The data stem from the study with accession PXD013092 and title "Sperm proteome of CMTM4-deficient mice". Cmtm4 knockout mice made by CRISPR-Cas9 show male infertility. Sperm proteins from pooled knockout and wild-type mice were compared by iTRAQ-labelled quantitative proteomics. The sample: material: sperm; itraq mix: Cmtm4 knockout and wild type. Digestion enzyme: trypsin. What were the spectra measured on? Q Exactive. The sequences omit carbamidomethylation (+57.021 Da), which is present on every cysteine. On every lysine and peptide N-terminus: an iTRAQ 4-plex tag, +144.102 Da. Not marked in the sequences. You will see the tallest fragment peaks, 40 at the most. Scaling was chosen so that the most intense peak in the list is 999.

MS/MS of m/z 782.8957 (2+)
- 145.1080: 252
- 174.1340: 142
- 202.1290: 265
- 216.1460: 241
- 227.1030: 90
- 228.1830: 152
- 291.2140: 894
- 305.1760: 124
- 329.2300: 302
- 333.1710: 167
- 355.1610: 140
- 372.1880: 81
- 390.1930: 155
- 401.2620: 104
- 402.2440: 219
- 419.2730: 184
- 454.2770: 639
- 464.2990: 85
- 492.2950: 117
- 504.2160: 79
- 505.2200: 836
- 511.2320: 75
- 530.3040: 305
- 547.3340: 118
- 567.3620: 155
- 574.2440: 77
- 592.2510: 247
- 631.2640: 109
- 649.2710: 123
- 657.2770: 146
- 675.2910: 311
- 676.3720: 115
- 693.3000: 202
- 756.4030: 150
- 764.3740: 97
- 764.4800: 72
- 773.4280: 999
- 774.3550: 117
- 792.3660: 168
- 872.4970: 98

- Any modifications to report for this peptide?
  No.

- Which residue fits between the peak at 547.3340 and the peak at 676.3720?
  Taking the difference yields 129.0380, in agreement with glutamate (E), residue mass 129.0426.

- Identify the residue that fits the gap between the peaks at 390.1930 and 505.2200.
  With a residue mass of 115.0269, aspartate (D) matches the gap of 115.0270.

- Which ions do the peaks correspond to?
  - 291.2140: y1 +K
- 419.2730: y2 +Q
- 547.3340: y3 +Q
- 676.3720: y4 +E
- 773.4280: y5 +P
- 872.4970: y6 +V
- 202.1290: b1 +G
- 333.1710: b2 +M
- 390.1930: b3 +G
- 505.2200: b4 +D
- 592.2510: b5 +S
- 693.3000: b6 +T
- 792.3660: b7 +V
- 401.2620: y2-H2O
- 402.2440: y2-NH3
- 530.3040: y3-NH3
- 756.4030: y5-NH3
- 574.2440: b5-H2O
- 675.2910: b6-H2O
- 774.3550: b7-H2O
- 174.1340: a1
- 305.1760: a2
- 764.3740: a7
- 227.1030: PE internal
- 355.1610: PEQ internal
- 145.1080: cleaved tag

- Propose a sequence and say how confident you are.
  GMGDSTVPEQQK [0.99]

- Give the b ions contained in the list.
  b1, b2, b3, b4, b5, b6 and b7.

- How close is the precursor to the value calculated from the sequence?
  The error is -2.4 ppm, given a calculated m/z of 782.8976.

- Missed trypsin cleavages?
  No missed sites.

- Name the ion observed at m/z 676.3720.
  m/z 676.3720, ion y4, the last 4 residues (EQQK), charge 1+.